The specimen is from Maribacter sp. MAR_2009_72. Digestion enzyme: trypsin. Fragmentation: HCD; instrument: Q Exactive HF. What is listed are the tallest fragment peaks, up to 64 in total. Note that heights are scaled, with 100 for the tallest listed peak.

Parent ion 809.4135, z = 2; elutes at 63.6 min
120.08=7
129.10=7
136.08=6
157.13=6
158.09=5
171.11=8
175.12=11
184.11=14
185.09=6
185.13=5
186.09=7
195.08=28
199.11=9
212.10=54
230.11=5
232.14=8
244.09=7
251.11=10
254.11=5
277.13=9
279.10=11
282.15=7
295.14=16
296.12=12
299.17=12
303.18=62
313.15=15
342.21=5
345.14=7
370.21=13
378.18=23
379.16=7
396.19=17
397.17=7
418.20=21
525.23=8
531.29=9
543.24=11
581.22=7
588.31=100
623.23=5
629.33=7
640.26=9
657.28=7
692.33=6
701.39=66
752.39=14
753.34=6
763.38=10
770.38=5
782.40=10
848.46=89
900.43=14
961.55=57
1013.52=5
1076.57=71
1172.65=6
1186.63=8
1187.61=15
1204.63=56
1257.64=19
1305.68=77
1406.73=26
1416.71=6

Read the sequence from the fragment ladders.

Precursor m/z 809.4135, charge 2+, neutral mass 1616.812 Da.

Beginning at water plus a proton (19.018), read the y ions from the C-terminus:
y1 175.12: +156.10 = R
y2 232.14: +57.02 = G
y3 303.18: +71.04 = A
y4 418.20: +115.02 = D
y5 531.29: +113.09 = L/I
y6 588.31: +57.02 = G
y7 701.39: +113.08 = L/I
y8 848.46: +147.07 = F
y9 961.55: +113.09 = L/I
y10 1076.57: +115.02 = D
y11 1204.63: +128.06 = Q
y12 1305.68: +101.05 = T
y13 1406.73: +101.05 = T
Remainder from the last y ion to MH+: 211.09 = possibly N + P (order not shown)

b ladder, starting at 1.007 for a proton, read from the N-terminus:
b2 212.10: +211.09 = possibly N + P (order not shown)
b3 313.15: +101.05 = T
b ion 657.28: +344.13 = a stretch of undetermined residues
b ion 770.38: +113.10 = L/I

From these steps alone: [211.09 Da]TTQDLFLGLDAGR. Each L may be isoleucine.

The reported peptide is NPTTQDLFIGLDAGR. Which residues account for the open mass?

NP weighs 211.096, for the gap of 211.09.
Calculated mass 1616.816 Da; observed 1616.812 Da.

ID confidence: 0.99
Fragment ions: {"imm(F)": 120.08, "y1-NH3": 158.09, "int. IG": 171.11, "y1": 175.12, "a2": 184.11, "b2-NH3": 195.08, "int. PT": 199.11, "b2": 212.10, "int. TQ": 230.11, "y2": 232.14, "int. QD": 244.09, "b3-H2O": 295.14, "b3-NH3": 296.12, "y3": 303.18, "b3": 313.15, "int. TQD": 345.14, "b4-H2O": 396.19, "b4-NH3": 397.17, "y4": 418.20, "b5-NH3": 525.23, "y5": 531.29, "int. PTTQD": 543.24, "y6": 588.31, "b6-NH3": 640.26, "b6": 657.28, "y7": 701.39, "y14^2+": 752.39, "b7-NH3": 753.34, "b7": 770.38, "y8": 848.46, "y9": 961.55, "y10": 1076.57, "y11-H2O": 1186.63, "y11-NH3": 1187.61, "y11": 1204.63, "y12": 1305.68, "y13": 1406.73}